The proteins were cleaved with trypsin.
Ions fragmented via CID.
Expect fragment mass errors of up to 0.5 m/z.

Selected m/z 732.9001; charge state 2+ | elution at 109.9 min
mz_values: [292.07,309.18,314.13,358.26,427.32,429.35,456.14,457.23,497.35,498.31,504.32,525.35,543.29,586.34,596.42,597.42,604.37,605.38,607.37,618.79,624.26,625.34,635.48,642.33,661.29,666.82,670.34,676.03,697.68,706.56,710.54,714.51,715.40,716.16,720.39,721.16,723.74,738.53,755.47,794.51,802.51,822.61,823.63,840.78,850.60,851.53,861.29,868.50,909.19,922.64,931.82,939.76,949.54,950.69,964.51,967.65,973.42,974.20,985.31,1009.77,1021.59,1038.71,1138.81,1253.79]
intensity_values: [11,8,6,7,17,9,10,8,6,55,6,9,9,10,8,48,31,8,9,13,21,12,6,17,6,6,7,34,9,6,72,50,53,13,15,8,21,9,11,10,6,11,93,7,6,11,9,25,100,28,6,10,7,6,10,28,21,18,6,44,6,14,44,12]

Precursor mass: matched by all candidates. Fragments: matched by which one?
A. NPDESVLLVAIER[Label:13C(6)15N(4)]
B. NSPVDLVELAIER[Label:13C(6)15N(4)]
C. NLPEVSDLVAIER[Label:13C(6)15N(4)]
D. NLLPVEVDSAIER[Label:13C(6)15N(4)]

A, i.e. NPDESVLLVAIER[Label:13C(6)15N(4)].

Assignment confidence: high, 99%
Assignments: 314.13: y2; 427.32: y3; 498.31: y4; 597.42: y5; 710.54: y6; 823.63: y7; 922.64: y8; 1009.77: y9; 1138.81: y10; 1253.79: y11; 676.03: y12 2+; 456.14: b4; 543.29: b5; 642.33: b6; 755.47: b7; 868.50: b8; 967.65: b9; 1038.71: b10; 309.18: b3-H2O; 525.35: b5-H2O; 624.26: b6-H2O; 850.60: b8-H2O; 851.53: b8-NH3; 949.54: b9-H2O; 1021.59: b10-NH3